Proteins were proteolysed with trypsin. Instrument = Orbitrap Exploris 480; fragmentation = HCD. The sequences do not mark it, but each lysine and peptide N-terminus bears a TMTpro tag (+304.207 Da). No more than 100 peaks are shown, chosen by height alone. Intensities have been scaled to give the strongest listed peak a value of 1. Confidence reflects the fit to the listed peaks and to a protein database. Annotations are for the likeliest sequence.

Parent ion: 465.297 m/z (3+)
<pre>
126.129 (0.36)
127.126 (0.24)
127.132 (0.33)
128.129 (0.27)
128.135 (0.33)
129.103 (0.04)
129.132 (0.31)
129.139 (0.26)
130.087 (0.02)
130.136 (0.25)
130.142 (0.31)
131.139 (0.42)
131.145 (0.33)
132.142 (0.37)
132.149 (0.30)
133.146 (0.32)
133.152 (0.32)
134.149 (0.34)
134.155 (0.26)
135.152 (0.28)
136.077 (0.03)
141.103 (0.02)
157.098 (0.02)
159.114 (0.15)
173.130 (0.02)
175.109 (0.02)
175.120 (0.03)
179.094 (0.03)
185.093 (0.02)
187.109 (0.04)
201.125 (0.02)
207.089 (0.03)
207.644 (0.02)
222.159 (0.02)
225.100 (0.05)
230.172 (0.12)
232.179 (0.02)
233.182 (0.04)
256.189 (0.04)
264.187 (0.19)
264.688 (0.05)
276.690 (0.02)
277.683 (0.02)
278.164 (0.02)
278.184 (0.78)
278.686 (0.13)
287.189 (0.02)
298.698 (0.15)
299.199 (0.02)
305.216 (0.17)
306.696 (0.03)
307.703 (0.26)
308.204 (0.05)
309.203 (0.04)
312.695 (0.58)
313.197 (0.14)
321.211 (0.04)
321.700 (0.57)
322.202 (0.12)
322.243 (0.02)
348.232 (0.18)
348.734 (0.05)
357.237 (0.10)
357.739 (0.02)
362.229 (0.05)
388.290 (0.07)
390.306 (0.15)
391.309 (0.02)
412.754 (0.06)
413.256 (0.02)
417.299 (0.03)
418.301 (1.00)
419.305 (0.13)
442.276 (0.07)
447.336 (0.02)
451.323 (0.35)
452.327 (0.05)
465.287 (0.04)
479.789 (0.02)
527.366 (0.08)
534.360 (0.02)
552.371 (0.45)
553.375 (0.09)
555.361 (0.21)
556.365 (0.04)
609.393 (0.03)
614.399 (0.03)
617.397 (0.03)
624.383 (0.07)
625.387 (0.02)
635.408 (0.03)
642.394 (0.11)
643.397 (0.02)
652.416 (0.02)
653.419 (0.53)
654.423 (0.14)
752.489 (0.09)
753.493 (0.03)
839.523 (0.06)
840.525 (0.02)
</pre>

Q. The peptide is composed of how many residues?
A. It contains 7 residues.

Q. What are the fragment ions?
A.
ion	m/z
b1	418.301
b2 2+	278.184
b3-H2O 2+	312.695
b3 2+	321.700
y3	653.419
y2	552.371
tag reporter	131.139
tag reporter	132.142
tag reporter	126.129
y1	451.323
tag reporter	134.149
tag reporter	127.132
tag reporter	131.145
tag reporter	128.135
tag reporter	133.152
tag reporter	133.146
tag reporter	129.132
tag reporter	130.142
tag reporter	132.149
tag reporter	135.152
tag reporter	128.129
tag reporter	129.139
tag reporter	134.155
tag reporter	130.136
tag reporter	127.126
b2	555.361
whole tag	305.216
a1	390.306
internal SV-CO	159.114
y3 isotope	654.423
b3-H2O 2+ isotope	313.197
b2 2+ isotope	278.686
b1 isotope	419.305
b3 2+ isotope	322.202
b3	642.394
y4	752.489
y2 isotope	553.375
a2	527.366
b3-H2O	624.383
b5-H2O 2+	412.754
y5	839.523
y1 isotope	452.327
internal HS	225.100
b4-H2O 2+	362.229
b2 isotope	556.365
internal SV	187.109
y3-H2O	635.408
internal HS-H2O	207.089
a3	614.399
y4 isotope	753.493
y5 isotope	840.525
b3-H2O isotope	625.387
y2 2+	276.690
b3 isotope	643.397
y2-H2O	534.360
a1 isotope	391.309
internal VT-CO	173.130
y6-H2O 2+	479.789
internal VT	201.125
b5-H2O 2+ isotope	413.256

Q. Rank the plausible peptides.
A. LHSVTTK
Certainty: very high, 99%

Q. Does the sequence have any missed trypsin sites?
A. None were missed.

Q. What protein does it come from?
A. Olfactomedin-like protein 2B (Olfml2b, Q3V1G4), residues 166 to 172.

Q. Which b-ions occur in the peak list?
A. b1, b2 and b3.

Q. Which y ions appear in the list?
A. y1, y2, y3, y4 and y5.